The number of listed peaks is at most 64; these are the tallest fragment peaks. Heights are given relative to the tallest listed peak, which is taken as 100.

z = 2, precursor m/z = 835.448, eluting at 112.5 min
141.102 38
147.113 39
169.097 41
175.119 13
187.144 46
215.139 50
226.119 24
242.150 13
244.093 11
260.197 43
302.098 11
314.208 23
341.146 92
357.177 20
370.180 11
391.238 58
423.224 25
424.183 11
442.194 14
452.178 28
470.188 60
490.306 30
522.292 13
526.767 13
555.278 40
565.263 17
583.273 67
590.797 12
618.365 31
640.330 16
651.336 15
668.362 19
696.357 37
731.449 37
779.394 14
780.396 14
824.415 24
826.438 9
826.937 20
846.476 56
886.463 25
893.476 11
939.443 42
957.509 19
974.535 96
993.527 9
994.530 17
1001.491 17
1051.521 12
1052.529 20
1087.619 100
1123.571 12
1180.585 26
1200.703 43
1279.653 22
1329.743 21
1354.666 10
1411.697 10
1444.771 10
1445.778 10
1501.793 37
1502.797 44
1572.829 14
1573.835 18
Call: PAGDELLQDIQVMLK (99%)
Molecular formula: C73H124N18O24S | Explained intensity: 78% | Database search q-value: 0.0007 | Precursor neutral mass: 1668.881 Da
Identified fragments: a2 at 141.102, y1 at 147.113, b2 at 169.097, b3 at 226.119, internal LQ at 242.150, internal QD at 244.093, y2 at 260.197, internal GDE at 302.098, b4 at 341.146, internal LQD at 357.177, y3 at 391.238, a5 at 442.194, b5-H2O at 452.178, b5 at 470.188, y4 at 490.306, a6 at 555.278, b6-H2O at 565.263, b6 at 583.273, y5 at 618.365, a7 at 668.362, b7 at 696.357, y6 at 731.449, b8 at 824.415, parent-H2O 2+ at 826.438, parent-NH3 2+ at 826.937, y7 at 846.476, b9 at 939.443, y8-NH3 at 957.509, y8 at 974.535, b10 at 1052.529, y9 at 1087.619, b11 at 1180.585, y10 at 1200.703, b12 at 1279.653, y11 at 1329.743, y12 at 1444.771, y12 M+1 at 1445.778, y13 at 1501.793, y13 M+1 at 1502.797, y14 at 1572.829, y14 M+1 at 1573.835

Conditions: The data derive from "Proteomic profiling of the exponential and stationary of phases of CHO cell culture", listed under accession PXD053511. Species: Cricetulus griseus. Recorded for this sample: strain: CHO-K1GS (non-antibody producing); material: cell pellet; medium: CD FortiCHO with 4 mM L-glutamine; treatment: cycloheximide before harvest; dose: 100 µg/ml for 5 min; time: 96 h (exponential phase). The proteins were cleaved with trypsin. MS2 spectra: HCD, acquired on Orbitrap Eclipse.